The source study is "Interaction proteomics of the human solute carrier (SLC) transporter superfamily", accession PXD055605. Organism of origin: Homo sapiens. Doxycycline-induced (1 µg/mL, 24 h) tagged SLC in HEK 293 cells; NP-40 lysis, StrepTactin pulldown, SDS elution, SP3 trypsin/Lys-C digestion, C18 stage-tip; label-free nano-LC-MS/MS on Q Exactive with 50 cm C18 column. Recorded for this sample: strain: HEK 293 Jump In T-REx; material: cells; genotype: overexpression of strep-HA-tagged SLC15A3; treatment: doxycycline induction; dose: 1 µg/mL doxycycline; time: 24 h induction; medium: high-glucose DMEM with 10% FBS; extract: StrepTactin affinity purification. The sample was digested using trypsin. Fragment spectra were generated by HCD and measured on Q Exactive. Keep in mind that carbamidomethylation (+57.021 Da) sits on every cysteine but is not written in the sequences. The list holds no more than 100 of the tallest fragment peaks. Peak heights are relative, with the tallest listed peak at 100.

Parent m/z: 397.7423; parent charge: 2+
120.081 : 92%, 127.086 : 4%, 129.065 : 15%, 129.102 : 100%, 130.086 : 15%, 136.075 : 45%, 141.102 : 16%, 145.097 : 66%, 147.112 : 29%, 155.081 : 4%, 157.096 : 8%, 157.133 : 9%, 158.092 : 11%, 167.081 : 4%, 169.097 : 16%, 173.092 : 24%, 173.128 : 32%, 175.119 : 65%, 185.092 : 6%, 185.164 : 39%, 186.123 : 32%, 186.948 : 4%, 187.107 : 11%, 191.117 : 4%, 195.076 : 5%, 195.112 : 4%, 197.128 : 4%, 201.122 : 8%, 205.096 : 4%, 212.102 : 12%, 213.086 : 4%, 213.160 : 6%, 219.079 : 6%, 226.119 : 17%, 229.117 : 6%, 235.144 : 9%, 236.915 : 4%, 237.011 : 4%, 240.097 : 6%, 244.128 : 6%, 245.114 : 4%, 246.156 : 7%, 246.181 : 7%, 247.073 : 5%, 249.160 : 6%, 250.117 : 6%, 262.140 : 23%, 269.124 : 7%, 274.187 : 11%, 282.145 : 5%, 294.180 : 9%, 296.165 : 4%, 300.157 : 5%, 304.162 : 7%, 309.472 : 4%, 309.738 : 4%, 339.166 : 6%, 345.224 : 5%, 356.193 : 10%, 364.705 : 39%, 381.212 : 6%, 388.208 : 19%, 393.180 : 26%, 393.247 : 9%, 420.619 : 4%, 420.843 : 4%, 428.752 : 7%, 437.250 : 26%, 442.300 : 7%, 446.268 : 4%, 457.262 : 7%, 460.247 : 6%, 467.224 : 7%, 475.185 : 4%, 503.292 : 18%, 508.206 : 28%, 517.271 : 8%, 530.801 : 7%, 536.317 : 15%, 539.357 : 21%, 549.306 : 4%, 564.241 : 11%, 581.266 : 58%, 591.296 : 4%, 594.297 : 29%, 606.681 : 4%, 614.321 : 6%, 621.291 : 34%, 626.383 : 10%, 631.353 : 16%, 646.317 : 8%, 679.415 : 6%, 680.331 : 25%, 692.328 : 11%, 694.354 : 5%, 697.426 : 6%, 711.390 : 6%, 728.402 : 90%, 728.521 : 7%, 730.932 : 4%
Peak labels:
129.102: y1-H2O
130.086: y1-NH3
141.102: a2
147.112: y1
169.097: b2
246.181: y2
442.300: y4
539.357: y5
549.306: b6
626.383: y6
679.415: y7-H2O
697.426: y7
Hits:
1. PASPPVVK	highly likely
Molecular formula: C37H63N9O10
Bonds covered: 6 of 7
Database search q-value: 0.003
Source protein: Sphingosine-1-phosphate phosphatase 1 (SGPP1, Q9BX95)
Location: 186-193